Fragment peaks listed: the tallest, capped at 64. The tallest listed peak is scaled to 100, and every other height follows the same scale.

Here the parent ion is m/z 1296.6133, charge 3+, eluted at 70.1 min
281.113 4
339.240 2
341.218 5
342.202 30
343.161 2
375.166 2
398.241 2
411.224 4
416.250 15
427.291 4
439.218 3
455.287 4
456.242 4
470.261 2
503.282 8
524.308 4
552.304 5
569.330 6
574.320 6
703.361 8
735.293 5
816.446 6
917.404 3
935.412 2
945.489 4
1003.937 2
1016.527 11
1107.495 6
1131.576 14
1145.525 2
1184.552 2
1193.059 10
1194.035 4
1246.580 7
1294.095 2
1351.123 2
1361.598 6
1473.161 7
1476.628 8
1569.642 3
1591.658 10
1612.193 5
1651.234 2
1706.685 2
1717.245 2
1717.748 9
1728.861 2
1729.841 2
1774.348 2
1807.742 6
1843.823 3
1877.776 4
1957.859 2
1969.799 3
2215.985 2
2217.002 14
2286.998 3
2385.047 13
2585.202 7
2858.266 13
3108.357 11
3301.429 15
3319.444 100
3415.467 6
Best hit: VELLNPNYSGTDSIPAPIKATDDDDDDAEIEASPTAK
Certainty: 0.99
Molecular formula: C165H259N41O67
Explained intensity: 43%
Cleavages seen: 21 of 36
Source protein: Hsp90 chaperone protein kinase-targeting subunit (SMACR_01906, A0A8S8ZTC9)
Location: 217-253
Measured neutral mass: 3886.818 Da
Ion assignments:
281.113 4 none
339.240 2 internal-PIK
341.218 5 internal-LLN
342.202 30 b3
343.161 2 none
375.166 2 internal-PNY
398.241 2 y4-H2O
411.224 4 none
416.250 15 y4
427.291 4 a4
439.218 3 none
455.287 4 b4
456.242 4 none
470.261 2 internal-ELLN
503.282 8 y5
524.308 4 none
552.304 5 b5-NH3
569.330 6 b5
574.320 6 y6
703.361 8 y7
735.293 5 none
816.446 6 y8
917.404 3 none
935.412 2 none
945.489 4 y9
1003.937 2 y19^2
1016.527 11 y10
1107.495 6 none
1131.576 14 none
1145.525 2 none
1184.552 2 none
1193.059 10 y23^2
1194.035 4 none
1246.580 7 y12
1294.095 2 none
1351.123 2 none
1361.598 6 y13
1473.161 7 y29^2
1476.628 8 y14
1569.642 3 none
1591.658 10 y15
1612.193 5 none
1651.234 2 y32-H2O^2
1706.685 2 y16
1717.245 2 none
1717.748 9 none
1728.861 2 none
1729.841 2 none
1774.348 2 none
1807.742 6 y17
1843.823 3 none
1877.776 4 none
1957.859 2 none
1969.799 3 none
2215.985 2 none
2217.002 14 y21
2286.998 3 none
2385.047 13 none
2585.202 7 y25
2858.266 13 none
3108.357 11 none
3301.429 15 none
3319.444 100 none
3415.467 6 none

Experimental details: Organism(s): Sordaria macrospora. The sample: strain: R19027 (wild type); genotype: wild type; genome: PRJNA391581; material: mycelium; time: 7 days; medium: BMM liquid medium; method: trypsin digestion, pH 8. The peptides come from proteins digested with trypsin.